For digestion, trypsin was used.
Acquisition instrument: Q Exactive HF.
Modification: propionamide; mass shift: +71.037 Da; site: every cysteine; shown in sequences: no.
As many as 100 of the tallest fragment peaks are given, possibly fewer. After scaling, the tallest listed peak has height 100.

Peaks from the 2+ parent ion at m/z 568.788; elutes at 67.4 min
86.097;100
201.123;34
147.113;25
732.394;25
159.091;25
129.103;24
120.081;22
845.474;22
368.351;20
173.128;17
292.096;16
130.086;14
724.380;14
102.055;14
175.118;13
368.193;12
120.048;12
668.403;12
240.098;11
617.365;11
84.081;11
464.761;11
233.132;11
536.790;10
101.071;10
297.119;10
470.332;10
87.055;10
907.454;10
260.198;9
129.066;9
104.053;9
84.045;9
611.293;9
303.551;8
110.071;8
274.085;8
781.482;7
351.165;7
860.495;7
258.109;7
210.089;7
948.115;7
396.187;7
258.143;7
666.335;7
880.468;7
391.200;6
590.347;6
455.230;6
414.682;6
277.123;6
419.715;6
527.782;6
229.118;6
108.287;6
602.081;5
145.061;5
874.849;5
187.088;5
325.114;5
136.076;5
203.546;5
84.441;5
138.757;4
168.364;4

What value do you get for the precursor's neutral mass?
Neutral mass: 1135.561 Da; formula: (m/z − 1.00728) × 2.

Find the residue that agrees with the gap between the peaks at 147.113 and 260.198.
Observed 113.085, residue mass 113.084, matched to leucine or isoleucine (L/I).

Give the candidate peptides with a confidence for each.
GSM[Oxidation]IDM[Oxidation]PLLK
Probability: 99%

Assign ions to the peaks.
y1 = 147.113 | y2 = 260.198 | y4 = 470.332 | y5 = 617.365 | y6 = 732.394 | y7 = 845.474 | b2 = 145.061 | b3 = 292.096 | y1-H2O = 129.103 | y1-NH3 = 130.086 | y7-CH4SO = 781.482 | b3-H2O = 274.085 | precursor-CH4SO++ = 536.790 | immonium K-NH3 = 84.081 | immonium L/I = 86.097 | immonium M = 104.053

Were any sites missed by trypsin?
No, none.